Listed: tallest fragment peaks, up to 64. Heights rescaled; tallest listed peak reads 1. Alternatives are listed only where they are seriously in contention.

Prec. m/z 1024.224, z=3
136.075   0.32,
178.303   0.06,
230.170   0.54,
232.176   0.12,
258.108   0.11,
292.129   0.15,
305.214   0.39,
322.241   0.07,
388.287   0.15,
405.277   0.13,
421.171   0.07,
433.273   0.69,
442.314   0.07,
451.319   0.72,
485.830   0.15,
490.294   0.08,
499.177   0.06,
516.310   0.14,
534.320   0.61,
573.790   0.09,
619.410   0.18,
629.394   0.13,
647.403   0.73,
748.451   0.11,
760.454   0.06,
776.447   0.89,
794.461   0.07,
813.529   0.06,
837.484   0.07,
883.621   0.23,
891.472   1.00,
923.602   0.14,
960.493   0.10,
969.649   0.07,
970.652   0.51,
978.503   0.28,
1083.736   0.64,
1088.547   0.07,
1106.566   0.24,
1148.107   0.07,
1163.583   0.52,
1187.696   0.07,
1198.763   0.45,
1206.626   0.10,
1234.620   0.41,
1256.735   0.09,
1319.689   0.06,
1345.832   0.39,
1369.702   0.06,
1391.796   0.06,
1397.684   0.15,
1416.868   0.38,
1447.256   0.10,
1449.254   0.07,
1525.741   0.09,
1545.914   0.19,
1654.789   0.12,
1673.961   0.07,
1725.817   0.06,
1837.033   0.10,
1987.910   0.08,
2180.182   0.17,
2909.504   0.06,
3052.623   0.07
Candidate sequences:
- [TMTpro]-QTIEN[Deamidated]SQGAYQEAFDISK[TMTpro]K[TMTpro] [0.99]
Mods: a TMTpro tag on the N-terminus, deamidation on N5, a TMTpro tag on K18 and a TMTpro tag on K19
Monoisotopic mass: 3069.6440 Da
Matched intensity: 85%
Source protein: 14-3-3 protein theta (Ywhaq, P68254)
Location: 140-158
Taxon: Mus musculus
Order taken from the database: none
Interpreted peaks:
451.319  y_1
883.621  y_2
442.314  y_2++
970.652  y_3
485.830  y_3++
1083.736  y_4
1198.763  y_5
1345.832  y_6
1416.868  y_7
1545.914  y_8
1673.961  y_9
837.484  y_9++
1837.033  y_10
2180.182  y_14
1148.107  y_15++
1319.689  y_18++
433.273  b_1
534.320  b_2
647.403  b_3
776.447  b_4
891.472  b_5
978.503  b_6
1106.566  b_7
1163.583  b_8
1234.620  b_9
1397.684  b_10
1525.741  b_11
1654.789  b_12
1725.817  b_13
1987.910  b_15
516.310  b_2-H2O
629.394  b_3-H2O
960.493  b_6-H2O
1088.547  b_7-H2O
405.277  a_1
619.410  a_3
748.451  a_4
1206.626  a_9
258.108  internal-QE
292.129  internal-YQ
421.171  internal-YQE
136.075  Y immonium
305.214  whole tag

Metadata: The specimen is from Mus musculus. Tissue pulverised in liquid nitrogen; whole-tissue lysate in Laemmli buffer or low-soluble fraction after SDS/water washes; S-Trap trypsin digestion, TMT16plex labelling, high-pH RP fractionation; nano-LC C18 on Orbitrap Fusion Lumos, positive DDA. Sample conditions: strain: C57BL/6J; genotype: wild type; mixed in run: ages 6, 15, 24 and 30 months. Digestion was done with trypsin. Recorded on Orbitrap Fusion Lumos.